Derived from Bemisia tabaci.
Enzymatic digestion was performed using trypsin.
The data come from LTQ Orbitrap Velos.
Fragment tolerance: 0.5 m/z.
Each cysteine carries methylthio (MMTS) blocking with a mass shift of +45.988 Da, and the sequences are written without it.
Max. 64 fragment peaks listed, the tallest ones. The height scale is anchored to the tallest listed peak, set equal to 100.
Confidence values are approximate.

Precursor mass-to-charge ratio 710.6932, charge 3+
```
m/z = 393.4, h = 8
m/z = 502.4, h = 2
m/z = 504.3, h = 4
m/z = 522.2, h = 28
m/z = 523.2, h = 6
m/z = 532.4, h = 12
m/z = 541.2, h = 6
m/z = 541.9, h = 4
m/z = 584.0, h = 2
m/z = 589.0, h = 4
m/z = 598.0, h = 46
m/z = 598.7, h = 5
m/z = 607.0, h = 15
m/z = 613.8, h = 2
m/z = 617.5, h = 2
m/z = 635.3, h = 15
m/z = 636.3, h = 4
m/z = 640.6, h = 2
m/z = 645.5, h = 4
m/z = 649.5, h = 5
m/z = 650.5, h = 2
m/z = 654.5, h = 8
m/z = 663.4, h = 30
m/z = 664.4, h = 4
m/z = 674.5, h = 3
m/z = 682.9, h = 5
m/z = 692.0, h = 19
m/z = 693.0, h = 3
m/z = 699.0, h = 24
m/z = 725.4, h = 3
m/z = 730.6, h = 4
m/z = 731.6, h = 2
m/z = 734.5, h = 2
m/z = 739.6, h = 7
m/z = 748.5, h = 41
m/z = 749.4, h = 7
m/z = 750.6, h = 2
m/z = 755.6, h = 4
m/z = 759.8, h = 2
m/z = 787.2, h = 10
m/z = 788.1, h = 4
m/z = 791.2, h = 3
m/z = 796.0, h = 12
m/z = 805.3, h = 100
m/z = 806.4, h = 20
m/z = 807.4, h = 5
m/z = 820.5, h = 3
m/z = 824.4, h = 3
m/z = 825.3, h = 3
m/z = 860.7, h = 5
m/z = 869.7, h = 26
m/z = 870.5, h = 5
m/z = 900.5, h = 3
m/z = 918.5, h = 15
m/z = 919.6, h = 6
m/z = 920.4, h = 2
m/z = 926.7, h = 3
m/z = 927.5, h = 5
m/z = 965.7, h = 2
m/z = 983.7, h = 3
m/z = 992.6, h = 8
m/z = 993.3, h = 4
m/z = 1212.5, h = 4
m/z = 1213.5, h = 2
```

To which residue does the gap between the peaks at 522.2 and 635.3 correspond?
The interval measures 113.1 and matches leucine or isoleucine (L/I), residue mass 113.1.

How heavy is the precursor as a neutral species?
The calculation (m/z − 1.00728) × 3 returns 2129.058 Da.

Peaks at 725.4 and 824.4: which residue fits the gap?
The match is valine (V): gap 99.0, residue mass 99.1.

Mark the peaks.
393.4 -> y3, 522.2 -> y4, 635.3 -> y5, 805.3 -> y7, 918.5 -> y8, 725.4 -> b6, 824.4 -> b7, 1212.5 -> b11, 607.0 -> b11++, 663.4 -> b12++, 692.0 -> b13++, 869.7 -> b16++, 992.6 -> b18++, 504.3 -> y4-H2O, 900.5 -> y8-H2O, 598.0 -> b11-H2O++, 796.0 -> b15-H2O++, 748.5 -> b14++ or y6, 523.2 -> y4 13C, 636.3 -> y5 13C, 919.6 -> y8 13C, 1213.5 -> b11 13C

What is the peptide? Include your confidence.
HESIEEVSSTLLGILEDMK - 99%

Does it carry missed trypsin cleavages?
No.

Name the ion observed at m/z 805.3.
The peak at m/z 805.3 belongs to y7, i.e. the last 7 residues (GILEDMK), charge 1+.

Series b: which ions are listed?
b6, b7, b11, b12, b13, b16 and b18.

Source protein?
Peroxisomal multifunctional enzyme type 2 (BEMITA_LOCUS10599, A0A9P0AFH4), residues 287 to 305.